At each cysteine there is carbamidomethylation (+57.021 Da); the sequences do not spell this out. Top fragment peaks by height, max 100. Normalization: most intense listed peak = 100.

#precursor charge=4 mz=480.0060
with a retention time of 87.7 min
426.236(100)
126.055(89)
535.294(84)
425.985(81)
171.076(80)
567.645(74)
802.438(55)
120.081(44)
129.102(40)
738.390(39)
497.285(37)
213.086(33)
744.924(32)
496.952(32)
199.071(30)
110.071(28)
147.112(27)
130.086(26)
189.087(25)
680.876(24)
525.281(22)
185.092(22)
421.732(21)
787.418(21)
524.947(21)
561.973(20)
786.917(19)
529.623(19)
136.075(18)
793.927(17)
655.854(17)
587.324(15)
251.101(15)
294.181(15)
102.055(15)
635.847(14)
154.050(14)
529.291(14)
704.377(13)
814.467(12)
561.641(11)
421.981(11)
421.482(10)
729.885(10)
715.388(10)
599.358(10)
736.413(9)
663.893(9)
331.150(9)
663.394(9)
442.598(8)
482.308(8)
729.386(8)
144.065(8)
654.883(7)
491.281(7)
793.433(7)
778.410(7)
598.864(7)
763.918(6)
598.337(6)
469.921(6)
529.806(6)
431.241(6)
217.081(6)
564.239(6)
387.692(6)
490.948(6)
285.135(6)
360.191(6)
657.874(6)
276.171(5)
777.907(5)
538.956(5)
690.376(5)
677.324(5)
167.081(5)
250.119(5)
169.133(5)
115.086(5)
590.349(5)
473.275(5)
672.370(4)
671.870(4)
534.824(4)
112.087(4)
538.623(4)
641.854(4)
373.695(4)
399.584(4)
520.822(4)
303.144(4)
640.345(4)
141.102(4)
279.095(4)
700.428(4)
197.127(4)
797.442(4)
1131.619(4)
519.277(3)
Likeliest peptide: ESPDYERIINLRHFK [secure]
PTMs: none
Chemical formula: C86H133N25O25
Share of listed intensity explained: 52%
Cleavages seen: 11 of 14
Species: Homo sapiens
Neutral mass: 1915.995 Da
Interpreted peaks: y13^4+ isotope at 426.236, y12^3+ at 535.294, y13^4+ at 425.985, y13^3+ at 567.645, y12^2+ at 802.438, F immonium at 120.081, y1-H2O at 129.102, y11^3+ isotope at 497.285, y11^2+ at 744.924, y11^3+ at 496.952, b2-H2O at 199.071, H immonium at 110.071, y1 at 147.112, y1-NH3 at 130.086, a2 at 189.087, Y immonium at 136.075, y12-NH3^2+ at 793.927, y2 at 294.181, a1 at 102.055, y6 at 814.467, y11-NH3^2+ at 736.413, y10^2+ isotope at 663.893, y10^2+ at 663.394, y10^3+ at 442.598, y10-NH3^2+ at 654.883, y12-H2O^2+ at 793.433, y3 at 431.241, b2 at 217.081, DYER internal at 564.239, y2-H2O at 276.171, R-NH3 immonium at 112.087, y9^3+ at 399.584, y8^2+ at 520.822, y5 at 700.428, y6-NH3 at 797.442

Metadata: The sample was obtained from Homo sapiens. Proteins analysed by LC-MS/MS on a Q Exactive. Recorded for this sample: method: Q Exactive, LC-MS/MS. Digest: trypsin. Precursor fragmentation: HCD.